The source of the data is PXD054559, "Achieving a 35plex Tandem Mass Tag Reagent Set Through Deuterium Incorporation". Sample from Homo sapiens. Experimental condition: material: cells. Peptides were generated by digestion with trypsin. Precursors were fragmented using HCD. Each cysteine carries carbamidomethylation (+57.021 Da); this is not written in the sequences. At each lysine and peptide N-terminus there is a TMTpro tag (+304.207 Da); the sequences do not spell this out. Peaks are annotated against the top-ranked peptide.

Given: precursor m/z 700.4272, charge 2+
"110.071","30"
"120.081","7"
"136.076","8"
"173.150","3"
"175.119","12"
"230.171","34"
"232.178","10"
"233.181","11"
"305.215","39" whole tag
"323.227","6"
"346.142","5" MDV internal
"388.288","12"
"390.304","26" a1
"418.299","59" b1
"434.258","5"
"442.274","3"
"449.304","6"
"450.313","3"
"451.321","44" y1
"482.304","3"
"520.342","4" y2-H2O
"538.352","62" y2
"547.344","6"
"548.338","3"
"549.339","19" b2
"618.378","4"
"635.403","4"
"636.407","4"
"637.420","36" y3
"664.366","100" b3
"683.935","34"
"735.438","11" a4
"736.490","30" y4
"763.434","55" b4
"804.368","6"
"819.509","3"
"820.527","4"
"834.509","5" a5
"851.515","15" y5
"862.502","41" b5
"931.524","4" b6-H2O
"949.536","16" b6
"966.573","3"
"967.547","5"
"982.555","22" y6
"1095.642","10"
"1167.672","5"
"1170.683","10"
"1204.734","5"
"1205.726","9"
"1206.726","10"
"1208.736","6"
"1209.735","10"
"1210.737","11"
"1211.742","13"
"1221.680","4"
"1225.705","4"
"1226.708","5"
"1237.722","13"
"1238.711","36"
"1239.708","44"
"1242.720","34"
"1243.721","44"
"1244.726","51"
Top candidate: LMDVVSK (99%)
Modifications: only the fixed ones | Chemical formula: C50[13C]14H112N10[15N]4O17S | Error: -0.2 ppm | Bond coverage: 6 of 6 | Taxon: Homo sapiens | Measured neutral mass: 1398.840 Da